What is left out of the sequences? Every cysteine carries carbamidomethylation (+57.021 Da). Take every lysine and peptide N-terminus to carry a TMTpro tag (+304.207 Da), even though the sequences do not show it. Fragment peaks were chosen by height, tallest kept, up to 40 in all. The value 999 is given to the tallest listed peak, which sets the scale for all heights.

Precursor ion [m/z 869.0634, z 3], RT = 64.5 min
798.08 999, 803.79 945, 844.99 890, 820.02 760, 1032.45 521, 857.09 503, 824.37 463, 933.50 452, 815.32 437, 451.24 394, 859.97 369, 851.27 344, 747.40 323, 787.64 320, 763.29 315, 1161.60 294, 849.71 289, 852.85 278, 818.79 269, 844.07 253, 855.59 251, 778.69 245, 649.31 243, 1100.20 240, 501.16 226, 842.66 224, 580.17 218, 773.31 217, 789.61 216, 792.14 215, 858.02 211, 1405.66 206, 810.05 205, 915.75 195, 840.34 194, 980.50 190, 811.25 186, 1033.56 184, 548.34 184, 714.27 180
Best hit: ELTDGLVEDET[Phospho]GTNS[Phospho]EK
Estimated probability: 60%
Lower-ranked matches: ELTDGLVEDETGT[Phospho]NS[Phospho]EK, probability 35%
Localization is not certain.
Protein: Solute carrier family 12 member 3 (Slc12a3, P59158); Species: Mus musculus
Fragment assignments, taking the likeliest candidate: 451.24 y1, 580.17 y2, 649.31 y3-98, 747.40 y3, 763.29 b4 or y4-98, 773.31 b12-98^2, 787.64 y10^2, 824.37 b13-98^2, 933.50 b6, 1032.45 b7, 1033.56 b7+i, 1161.60 b8, 1405.66 b10

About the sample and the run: The sample derives from Mus musculus. Recorded for this sample: strain: Collaborative Cross strains (mixed in multiplex); material: kidney; treatment: fasted 6 hours; extract: Fe-NTA phosphopeptide enrichment; multiplexed samples: male and female mice of 58 Collaborative Cross strains plus pooled reference. The protein sample was treated with trypsin for digestion. Fragmentation was done with CID. Low-resolution MS/MS; allow 0.5 m/z on fragment masses.